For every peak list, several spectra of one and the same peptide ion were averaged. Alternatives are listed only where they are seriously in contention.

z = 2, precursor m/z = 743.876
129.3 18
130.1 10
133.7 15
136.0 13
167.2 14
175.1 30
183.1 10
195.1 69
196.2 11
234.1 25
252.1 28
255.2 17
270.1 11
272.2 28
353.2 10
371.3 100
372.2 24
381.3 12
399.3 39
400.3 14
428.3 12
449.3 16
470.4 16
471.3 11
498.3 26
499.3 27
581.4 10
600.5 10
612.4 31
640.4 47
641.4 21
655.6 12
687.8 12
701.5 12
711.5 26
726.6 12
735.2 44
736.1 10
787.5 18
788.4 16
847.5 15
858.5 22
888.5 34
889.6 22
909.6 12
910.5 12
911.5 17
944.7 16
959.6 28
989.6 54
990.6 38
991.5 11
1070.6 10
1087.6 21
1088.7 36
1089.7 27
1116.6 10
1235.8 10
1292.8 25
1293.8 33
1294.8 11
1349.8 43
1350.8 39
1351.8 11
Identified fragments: 175.1 -> y1, 272.2 -> y2, 371.3 -> y3, 640.4 -> y6, 787.5 -> y7, 888.5 -> y8, 989.6 -> y9, 1088.7 -> y10, 1235.8 -> y11, 1292.8 -> y12, 1349.8 -> y13, 195.1 -> b2, 252.1 -> b3, 399.3 -> b4, 498.3 -> b5, 847.5 -> b8, 944.7 -> b9, 1116.6 -> b11, 255.2 -> y2-NH3, 353.2 -> y3-H2O, 1070.6 -> y10-H2O, 234.1 -> b3-H2O, 381.3 -> b4-H2O, 581.4 -> b6-H2O, 167.2 -> a2, 470.4 -> a5, 735.2 -> prec-H2O++, 372.2 -> y3 isotope, 400.3 -> b4 isotope, 641.4 -> y6 isotope, 889.6 -> y8 isotope, 990.6 -> y9 isotope, 1089.7 -> y10 isotope, 1350.8 -> y13 isotope
Top hit: HGGFVTTFPGDVPR, very high, 99%
Elemental formula: C68H99N19O19; Explained intensity: 67%; Bond coverage: 12 of 13; Order taken from the database: G10-D11

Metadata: The sample was sourced from Zea mays. The method of fragmentation was HCD. MS2 resolution: low (0.5 m/z tolerance).